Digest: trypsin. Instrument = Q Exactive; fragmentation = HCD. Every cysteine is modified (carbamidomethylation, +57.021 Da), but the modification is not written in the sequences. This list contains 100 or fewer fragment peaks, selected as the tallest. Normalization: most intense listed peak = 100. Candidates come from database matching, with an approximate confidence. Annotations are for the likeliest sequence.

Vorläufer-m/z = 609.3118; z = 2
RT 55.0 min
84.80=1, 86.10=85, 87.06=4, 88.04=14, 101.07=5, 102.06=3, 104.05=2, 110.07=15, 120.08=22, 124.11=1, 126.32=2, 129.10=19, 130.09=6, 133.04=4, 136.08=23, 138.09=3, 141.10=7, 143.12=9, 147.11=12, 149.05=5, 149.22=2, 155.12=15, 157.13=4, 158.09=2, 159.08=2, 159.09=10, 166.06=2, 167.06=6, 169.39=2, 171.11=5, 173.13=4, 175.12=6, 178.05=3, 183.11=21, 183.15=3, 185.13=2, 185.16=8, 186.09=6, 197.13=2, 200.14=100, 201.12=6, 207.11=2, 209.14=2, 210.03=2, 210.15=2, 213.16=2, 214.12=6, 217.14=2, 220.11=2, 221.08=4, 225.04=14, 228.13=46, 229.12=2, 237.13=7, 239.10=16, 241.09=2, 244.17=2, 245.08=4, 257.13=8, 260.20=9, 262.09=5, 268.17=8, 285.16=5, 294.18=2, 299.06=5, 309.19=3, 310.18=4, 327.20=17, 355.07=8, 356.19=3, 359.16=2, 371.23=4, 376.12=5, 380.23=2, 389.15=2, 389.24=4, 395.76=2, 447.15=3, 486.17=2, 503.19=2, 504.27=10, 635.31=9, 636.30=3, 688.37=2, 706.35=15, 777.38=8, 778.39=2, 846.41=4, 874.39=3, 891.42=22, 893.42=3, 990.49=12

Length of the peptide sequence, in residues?
Number of residues: 11.

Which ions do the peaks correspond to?
86.10 (imm(L/I)); 87.06 (a1); 88.04 (imm(D)); 102.06 (imm(E)); 104.05 (imm(M)); 129.10 (y1-H2O); 130.09 (y1-NH3); 147.11 (y1); 158.09 (int NA-CO); 185.16 (int LV-CO); 186.09 (int NA); 200.14 (a2); 213.16 (int LV); 214.12 (int VN); 228.13 (b2); 245.08 (int DE); 257.13 (int NAA); 260.20 (y2); 285.16 (int VNA); 309.19 (b3-H2O); 310.18 (b3-NH3); 327.20 (b3); 371.23 (y3-H2O); 376.12 (int MDE); 389.24 (y3); 447.15 (int AMDE); 504.27 (y4); 635.31 (y5); 706.35 (y6); 777.38 (y7); 874.39 (y8-NH3); 891.42 (y8); 990.49 (y9)

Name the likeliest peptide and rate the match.
NLVNAAMDELK
Estimated probability: 0.99
Other contenders: -

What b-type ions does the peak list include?
b2 and b3.

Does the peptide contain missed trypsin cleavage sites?
No missed cleavages.

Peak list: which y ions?
y1, y2, y3, y4, y5, y6, y7, y8 and y9.